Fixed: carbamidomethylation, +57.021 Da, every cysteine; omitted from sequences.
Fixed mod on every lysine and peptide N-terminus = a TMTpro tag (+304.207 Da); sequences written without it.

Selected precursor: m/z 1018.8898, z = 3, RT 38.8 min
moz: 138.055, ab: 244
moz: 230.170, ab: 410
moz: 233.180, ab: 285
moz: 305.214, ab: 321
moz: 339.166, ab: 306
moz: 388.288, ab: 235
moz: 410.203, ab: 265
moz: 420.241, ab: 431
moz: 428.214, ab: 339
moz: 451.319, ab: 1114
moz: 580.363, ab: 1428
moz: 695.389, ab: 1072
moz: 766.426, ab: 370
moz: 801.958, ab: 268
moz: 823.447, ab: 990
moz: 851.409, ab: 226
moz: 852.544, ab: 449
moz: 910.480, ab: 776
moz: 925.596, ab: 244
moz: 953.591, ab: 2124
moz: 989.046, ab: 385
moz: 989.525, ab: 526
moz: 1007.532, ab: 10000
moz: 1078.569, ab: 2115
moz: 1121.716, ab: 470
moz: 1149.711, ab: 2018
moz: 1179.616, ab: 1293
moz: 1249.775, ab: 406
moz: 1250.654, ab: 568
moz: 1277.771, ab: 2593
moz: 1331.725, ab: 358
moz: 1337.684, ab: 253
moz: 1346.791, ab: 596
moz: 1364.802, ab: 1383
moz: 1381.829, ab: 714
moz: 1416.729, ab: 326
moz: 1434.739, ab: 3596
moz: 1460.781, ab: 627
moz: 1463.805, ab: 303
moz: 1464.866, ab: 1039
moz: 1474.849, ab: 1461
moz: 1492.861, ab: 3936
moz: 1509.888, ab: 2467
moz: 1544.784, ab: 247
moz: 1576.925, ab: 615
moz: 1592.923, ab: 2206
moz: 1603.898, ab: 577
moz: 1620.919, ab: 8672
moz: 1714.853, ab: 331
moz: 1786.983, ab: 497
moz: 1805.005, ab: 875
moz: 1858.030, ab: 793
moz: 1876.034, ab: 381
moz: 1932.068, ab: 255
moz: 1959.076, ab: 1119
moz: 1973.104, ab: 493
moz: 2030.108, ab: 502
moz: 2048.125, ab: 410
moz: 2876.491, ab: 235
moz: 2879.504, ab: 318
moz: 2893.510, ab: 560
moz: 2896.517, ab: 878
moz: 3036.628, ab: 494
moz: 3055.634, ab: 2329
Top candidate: DKTPVQSQQPSATAPSGADEK
Assignment confidence: 99%
Molecular formula: C112[13C]21H219N29[15N]6O45 | Calculated mass: 3053.6451 Da | Cleavages seen: 19 of 20 | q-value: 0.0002 | Order not fixed by the main ion series: P4-V5
Fragment matches:
y1: 451.32
y2: 580.36
y3: 695.39
y4: 766.43
y5: 823.45
y6: 910.48
y7: 1007.53
y8: 1078.57
y9: 1179.62
y10: 1250.65
y11: 1337.68
y12: 1434.74
b1: 420.24
b2: 852.54
b3: 953.59
b5: 1149.71
b6: 1277.77
b7: 1364.80
b8: 1492.86
b9: 1620.92
b11: 1805.01
b12: 1876.03
b13 2+: 989.05
b14: 2048.13
y7-H2O: 989.53
y12-H2O: 1416.73
y13-H2O: 1544.78
b7-H2O: 1346.79
b8-H2O: 1474.85
b9-NH3: 1603.90
b9-H2O 2+: 801.96
b11-H2O: 1786.98
b12-H2O: 1858.03
b13-H2O: 1959.08
b14-H2O: 2030.11
a3: 925.60
a5: 1121.72
a6: 1249.78
a8: 1464.87
a9: 1592.92
internal PSATA: 428.21
tag ion: 305.21

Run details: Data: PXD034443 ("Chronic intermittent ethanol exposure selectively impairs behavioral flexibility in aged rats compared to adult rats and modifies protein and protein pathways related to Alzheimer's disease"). The sample derives from Rattus norvegicus. Experimental condition: material: hippocampus; time: aged (70 weeks old at start); tmt mix: ethanol gavage and water gavage rats; fraction: 24. Digestion of the proteins employed trypsin. Data were collected on Q Exactive HF.